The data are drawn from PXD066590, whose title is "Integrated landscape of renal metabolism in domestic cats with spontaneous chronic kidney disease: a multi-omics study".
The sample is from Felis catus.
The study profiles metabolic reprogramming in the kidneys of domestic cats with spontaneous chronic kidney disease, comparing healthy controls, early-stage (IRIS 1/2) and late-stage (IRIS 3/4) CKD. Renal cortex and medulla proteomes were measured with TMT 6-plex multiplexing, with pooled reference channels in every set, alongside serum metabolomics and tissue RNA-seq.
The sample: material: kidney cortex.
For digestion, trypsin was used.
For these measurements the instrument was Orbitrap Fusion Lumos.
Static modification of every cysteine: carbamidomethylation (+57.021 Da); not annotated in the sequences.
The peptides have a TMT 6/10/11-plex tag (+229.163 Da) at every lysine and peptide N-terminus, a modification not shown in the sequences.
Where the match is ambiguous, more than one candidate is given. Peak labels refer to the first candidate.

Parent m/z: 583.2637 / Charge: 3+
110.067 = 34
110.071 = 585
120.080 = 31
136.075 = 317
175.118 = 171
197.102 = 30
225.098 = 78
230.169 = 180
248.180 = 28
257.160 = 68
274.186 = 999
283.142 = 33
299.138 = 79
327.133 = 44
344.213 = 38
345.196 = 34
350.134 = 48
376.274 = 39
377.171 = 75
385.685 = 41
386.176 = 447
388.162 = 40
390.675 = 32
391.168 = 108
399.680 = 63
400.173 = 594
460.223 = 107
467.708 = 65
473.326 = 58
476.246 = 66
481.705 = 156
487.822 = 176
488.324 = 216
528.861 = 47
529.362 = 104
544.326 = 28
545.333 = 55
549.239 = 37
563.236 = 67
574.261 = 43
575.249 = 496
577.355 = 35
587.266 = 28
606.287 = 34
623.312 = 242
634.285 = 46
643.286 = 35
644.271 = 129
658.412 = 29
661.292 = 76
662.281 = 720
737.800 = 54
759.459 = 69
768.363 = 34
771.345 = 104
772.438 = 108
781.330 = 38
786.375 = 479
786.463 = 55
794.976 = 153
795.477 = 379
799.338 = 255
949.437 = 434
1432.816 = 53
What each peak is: 175.118 [y1]; 274.186 [y2]; 476.246 [y4]; 623.312 [y5]; 786.375 [y6]; 949.437 [y7]; 587.266 [y9++]; 345.196 [b1]; 460.223 [b2]; 575.249 [b3]; 662.281 [b4]; 799.338 [b5]; 400.173 [b5++]; 481.705 [b6++]; 563.236 [b7++]; 737.800 [b10++]; 257.160 [y2-NH3]; 606.287 [y5-NH3]; 768.363 [y6-H2O]; 644.271 [b4-H2O]; 781.330 [b5-H2O]; 391.168 [b5-H2O++]; 634.285 [a4]; 771.345 [a5]; 197.102 [SH-CO internal]; 225.098 [SH internal]; 299.138 [YY-CO internal]; 327.133 [YY internal]; 350.134 [FSD internal]; 388.162 [SHY internal]; 110.071 [imm H]; 120.080 [imm F]; 136.075 [imm Y]; 230.169 [cleaved tag]
Best candidate: DN[Deamidated]DSHYYFSDVR, near certain, 99%
PTMs: deamidation on N2
Theoretical neutral mass: 1746.7688 Da
Precursor mass error: +0.2 ppm
Matched intensity: 72%
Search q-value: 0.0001
Source protein: Long-chain-fatty-acid--CoA ligase (ACSL5, A0ABI7W132)
Taxon: Felis catus
Residues whose order the peaks leave open: S9-D10